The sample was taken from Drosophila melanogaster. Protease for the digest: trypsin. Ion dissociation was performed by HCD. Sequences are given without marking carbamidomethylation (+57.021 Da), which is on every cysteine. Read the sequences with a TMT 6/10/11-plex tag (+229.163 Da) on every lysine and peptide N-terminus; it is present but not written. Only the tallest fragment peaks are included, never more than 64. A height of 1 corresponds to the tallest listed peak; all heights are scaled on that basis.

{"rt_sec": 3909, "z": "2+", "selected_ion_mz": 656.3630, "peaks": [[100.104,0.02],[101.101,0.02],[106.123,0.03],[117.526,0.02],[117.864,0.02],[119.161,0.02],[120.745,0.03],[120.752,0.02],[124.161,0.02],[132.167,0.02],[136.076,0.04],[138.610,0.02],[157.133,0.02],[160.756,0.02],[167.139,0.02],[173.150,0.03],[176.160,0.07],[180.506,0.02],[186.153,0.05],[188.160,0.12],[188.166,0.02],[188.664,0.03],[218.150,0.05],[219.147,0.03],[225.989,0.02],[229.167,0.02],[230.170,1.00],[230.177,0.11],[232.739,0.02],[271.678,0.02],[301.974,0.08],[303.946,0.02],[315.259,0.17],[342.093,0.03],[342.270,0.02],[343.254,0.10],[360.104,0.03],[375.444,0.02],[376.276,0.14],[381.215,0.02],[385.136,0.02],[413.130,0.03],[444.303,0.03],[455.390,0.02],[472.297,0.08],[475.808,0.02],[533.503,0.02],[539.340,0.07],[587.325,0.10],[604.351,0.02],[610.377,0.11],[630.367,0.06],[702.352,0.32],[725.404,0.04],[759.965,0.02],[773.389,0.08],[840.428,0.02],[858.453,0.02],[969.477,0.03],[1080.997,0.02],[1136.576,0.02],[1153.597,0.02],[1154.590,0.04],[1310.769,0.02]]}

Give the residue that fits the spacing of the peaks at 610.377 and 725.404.
Spacing 115.027 -> aspartate (D), residue mass 115.027.

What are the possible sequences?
{"IEDDAYK": "confident, 99%"}

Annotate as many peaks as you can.
376.28 -> y1; 539.34 -> y2; 610.38 -> y3; 725.40 -> y4; 840.43 -> y5; 969.48 -> y6; 343.25 -> b1; 472.30 -> b2; 587.33 -> b3; 702.35 -> b4; 773.39 -> b5; 315.26 -> a1; 444.30 -> a2; 342.09 -> int(EDD-H2O); 360.10 -> int(EDD); 136.08 -> Y immonium; 230.17 -> cleaved tag

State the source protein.
Replication factor C subunit 2 (Rfc37, Q9VX15), residues 213 to 219.